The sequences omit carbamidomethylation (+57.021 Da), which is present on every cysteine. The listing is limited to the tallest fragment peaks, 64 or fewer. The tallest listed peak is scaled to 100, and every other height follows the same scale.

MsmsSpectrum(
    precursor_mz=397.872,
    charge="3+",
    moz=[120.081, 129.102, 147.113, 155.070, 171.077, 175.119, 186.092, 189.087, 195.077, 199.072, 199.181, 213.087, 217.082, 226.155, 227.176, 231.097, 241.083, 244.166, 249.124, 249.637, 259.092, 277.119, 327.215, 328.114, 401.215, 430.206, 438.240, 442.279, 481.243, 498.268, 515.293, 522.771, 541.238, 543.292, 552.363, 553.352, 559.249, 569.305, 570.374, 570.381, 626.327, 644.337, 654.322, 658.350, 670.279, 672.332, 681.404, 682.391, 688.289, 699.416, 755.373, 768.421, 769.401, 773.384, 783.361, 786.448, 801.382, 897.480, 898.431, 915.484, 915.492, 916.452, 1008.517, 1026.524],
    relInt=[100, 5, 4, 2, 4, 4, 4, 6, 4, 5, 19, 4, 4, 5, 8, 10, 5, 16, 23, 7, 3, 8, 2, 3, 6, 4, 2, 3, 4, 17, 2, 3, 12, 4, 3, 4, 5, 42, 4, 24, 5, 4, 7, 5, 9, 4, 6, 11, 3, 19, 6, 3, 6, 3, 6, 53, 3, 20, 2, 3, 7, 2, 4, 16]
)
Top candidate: FEESEGRLPK
Probability: 99%
Modified residues: none; Theoretical neutral mass: 1190.5932 Da; Explained intensity: 57%; Bonds covered: 7 of 9; Protein match: E1 ubiquitin-activating enzyme (LOC113501820, A0A7E5WEQ8); Location: 332-341; Neutral mass: 1190.594 Da
What each peak is:
Imm-F 120.081
y1-18 129.102
y1 147.113
ES-28 internal 189.087
ES-18 internal 199.072
ES internal 217.082
y2-18 226.155
EE-28 internal 231.097
EE-18 internal 241.083
y2 244.166
a2 249.124
EE internal 259.092
b2 277.119
GRL internal 327.215
SEGR internal 430.206
y9^2 522.771
y5-17 553.352
y5 570.374
y6-18 681.404
y6-17 682.391
y6 699.416
y7 786.448
y8-18 897.480
y8 915.492
y9-18 1026.524

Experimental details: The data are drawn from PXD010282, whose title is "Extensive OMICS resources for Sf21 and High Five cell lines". The study's record names Spodoptera frugiperda and Trichoplusia ni. Digest: trypsin. Charge deconvolution was applied to those fragments whose charge was readable.